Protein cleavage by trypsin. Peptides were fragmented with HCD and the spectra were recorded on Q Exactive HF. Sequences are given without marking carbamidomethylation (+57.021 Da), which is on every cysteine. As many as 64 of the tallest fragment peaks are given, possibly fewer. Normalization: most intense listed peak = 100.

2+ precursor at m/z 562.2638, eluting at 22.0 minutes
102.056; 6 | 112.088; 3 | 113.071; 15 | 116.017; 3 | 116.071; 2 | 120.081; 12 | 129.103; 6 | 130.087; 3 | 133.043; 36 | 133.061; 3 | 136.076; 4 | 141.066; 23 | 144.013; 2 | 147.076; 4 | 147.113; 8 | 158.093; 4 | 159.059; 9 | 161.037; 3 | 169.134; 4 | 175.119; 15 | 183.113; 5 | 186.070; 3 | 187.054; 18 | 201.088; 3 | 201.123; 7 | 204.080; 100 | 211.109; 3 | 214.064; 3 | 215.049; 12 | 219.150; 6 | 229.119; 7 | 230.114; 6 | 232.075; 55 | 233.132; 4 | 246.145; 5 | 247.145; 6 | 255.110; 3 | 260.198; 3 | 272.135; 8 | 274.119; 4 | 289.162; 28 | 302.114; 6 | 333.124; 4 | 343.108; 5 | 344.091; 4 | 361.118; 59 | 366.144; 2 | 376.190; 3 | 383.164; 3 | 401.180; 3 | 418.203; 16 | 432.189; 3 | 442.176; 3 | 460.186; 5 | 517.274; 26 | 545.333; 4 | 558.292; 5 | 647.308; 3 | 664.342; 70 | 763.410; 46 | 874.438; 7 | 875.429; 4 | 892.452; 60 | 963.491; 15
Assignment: CAEVFVENR
Reliability: almost certain
Modified residues: only the fixed ones; Order taken from the database: none
Annotated peaks:
102.056; 6 immonium E | 112.088; 3 immonium R-NH3 | 113.071; 15 ? | 116.017; 3 ? | 116.071; 2 ? | 120.081; 12 immonium F | 129.103; 6 ? | 130.087; 3 ? | 133.043; 36 a1 | 133.061; 3 ? | 136.076; 4 ? | 141.066; 23 ? | 144.013; 2 ? | 147.076; 4 ? | 147.113; 8 ? | 158.093; 4 y1-NH3 | 159.059; 9 ? | 161.037; 3 ? | 169.134; 4 ? | 175.119; 15 y1 | 183.113; 5 ? | 186.070; 3 ? | 187.054; 18 ? | 201.088; 3 internal AE | 201.123; 7 internal EV-CO | 204.080; 100 a2 | 211.109; 3 internal EV-H2O | 214.064; 3 b2-H2O | 215.049; 12 ? | 219.150; 6 internal VF-CO | 229.119; 7 internal EV | 230.114; 6 ? | 232.075; 55 b2 | 233.132; 4 ? | 246.145; 5 ? | 247.145; 6 internal VF | 255.110; 3 ? | 260.198; 3 ? | 272.135; 8 y2-NH3 | 274.119; 4 ? | 289.162; 28 y2 | 302.114; 6 ? | 333.124; 4 a3 | 343.108; 5 b3-H2O | 344.091; 4 ? | 361.118; 59 b3 | 366.144; 2 ? | 376.190; 3 internal EVF | 383.164; 3 ? | 401.180; 3 y3-NH3 | 418.203; 16 y3 | 432.189; 3 a4 | 442.176; 3 b4-H2O | 460.186; 5 b4 | 517.274; 26 y4 | 545.333; 4 ? | 558.292; 5 ? | 647.308; 3 ? | 664.342; 70 y5 | 763.410; 46 y6 | 874.438; 7 y7-H2O | 875.429; 4 y7-NH3 | 892.452; 60 y7 | 963.491; 15 y8